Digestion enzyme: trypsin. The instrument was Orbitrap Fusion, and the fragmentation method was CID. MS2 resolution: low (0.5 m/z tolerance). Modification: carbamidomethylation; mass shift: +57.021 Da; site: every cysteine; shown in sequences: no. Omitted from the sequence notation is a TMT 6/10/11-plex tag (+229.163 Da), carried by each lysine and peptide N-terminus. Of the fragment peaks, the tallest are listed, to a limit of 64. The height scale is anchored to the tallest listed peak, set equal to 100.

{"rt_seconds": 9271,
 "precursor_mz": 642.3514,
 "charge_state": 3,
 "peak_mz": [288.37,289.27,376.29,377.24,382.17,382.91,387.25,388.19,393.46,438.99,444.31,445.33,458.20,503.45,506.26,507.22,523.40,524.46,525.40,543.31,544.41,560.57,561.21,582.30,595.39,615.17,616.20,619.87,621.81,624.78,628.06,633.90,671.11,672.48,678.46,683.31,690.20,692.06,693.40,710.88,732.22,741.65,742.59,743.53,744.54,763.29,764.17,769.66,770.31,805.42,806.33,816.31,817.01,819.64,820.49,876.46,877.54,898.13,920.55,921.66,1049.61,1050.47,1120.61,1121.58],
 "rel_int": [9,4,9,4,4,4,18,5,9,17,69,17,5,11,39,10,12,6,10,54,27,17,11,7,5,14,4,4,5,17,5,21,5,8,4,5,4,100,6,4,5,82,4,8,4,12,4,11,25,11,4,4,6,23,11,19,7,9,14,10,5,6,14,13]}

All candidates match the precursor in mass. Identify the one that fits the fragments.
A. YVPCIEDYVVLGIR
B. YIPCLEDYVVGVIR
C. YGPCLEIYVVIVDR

YIPCLEDYVVGVIR, candidate B. Matching the b and y ions to the spectrum gives 4 for A, 14 for B and 3 for C.

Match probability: 0.99
Peaks accounted for: y3 387.25, y4 444.31, y5 543.31, y7 805.42, y8 920.55, y9 1049.61, y9 2+ 525.40, b2 506.26, b4 763.29, b5 876.46, b6 2+ 503.45, b7 1120.61, b7 2+ 561.21, b9 2+ 692.06, b10 2+ 741.65, b11 2+ 770.31, b12 2+ 819.64, y3 13C 388.19, y4 13C 445.33, b2 13C 507.22, b4 13C 764.17, y7 13C 806.33, b5 13C 877.54, y8 13C 921.66